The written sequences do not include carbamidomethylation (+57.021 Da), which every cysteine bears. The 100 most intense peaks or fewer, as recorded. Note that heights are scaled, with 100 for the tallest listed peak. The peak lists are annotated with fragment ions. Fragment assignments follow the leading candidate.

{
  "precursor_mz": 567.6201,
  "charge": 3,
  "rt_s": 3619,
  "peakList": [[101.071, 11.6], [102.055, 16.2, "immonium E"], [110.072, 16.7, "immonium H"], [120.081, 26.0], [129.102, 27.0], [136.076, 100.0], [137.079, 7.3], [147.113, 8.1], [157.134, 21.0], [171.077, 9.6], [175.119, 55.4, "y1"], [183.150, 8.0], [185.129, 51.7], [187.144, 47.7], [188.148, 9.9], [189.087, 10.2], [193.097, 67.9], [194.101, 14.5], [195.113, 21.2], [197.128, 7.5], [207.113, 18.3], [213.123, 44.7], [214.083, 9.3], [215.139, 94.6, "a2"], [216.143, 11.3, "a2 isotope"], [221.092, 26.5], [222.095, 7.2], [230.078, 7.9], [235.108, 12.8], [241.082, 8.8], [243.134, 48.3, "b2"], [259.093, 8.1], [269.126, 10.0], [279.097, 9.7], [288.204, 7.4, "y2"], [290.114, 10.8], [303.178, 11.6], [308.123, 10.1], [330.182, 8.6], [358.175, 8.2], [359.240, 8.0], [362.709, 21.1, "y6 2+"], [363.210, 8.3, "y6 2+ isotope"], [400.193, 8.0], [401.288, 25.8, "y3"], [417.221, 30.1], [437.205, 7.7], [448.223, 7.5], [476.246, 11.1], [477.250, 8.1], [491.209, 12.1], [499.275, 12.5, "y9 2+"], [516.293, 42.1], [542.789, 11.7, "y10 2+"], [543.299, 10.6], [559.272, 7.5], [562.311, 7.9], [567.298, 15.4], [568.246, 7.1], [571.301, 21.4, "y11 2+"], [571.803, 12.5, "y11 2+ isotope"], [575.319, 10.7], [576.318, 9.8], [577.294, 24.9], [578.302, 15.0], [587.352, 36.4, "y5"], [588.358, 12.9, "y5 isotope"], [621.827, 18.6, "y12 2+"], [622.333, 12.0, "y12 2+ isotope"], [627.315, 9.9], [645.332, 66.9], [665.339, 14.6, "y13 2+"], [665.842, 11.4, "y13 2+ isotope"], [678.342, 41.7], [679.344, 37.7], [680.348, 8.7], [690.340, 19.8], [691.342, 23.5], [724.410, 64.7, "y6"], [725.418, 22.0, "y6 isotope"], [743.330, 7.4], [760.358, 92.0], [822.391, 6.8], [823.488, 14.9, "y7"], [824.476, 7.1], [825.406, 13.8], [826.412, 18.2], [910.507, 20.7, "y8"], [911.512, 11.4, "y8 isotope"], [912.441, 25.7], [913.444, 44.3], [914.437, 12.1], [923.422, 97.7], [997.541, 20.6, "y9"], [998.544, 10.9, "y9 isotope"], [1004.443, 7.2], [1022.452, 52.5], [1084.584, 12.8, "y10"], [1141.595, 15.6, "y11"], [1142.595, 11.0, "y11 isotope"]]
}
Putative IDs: {"LEESTGSSSVHADLIR": "high"}
Calculated monoisotopic mass: 1699.8377 Da
Precursor mass error: +0.5 ppm
Intensity explained: 31%
Backbone bonds with an ion: 13 of 15
Protein: Paramyosin (DPMN_112278, A0A9D4QQI0)
Residues: 72-87
Precursor neutral mass: 1699.838 Da
Probable second peptide in the scan: GYSFTTTAER/2 at m/z 566.76, with b2 221.092, b3 308.123, y4 476.246, y5 577.294, y6 678.342, y7 825.406, y8 912.441

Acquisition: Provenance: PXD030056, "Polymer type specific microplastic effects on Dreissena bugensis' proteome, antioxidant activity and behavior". Organism(s): Dreissena rostriformis bugensis. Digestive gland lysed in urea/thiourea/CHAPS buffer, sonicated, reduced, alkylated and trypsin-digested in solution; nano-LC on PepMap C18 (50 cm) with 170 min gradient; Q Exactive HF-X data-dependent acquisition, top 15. Cleavage enzyme: trypsin. The mass spectrometer was Q Exactive HF-X.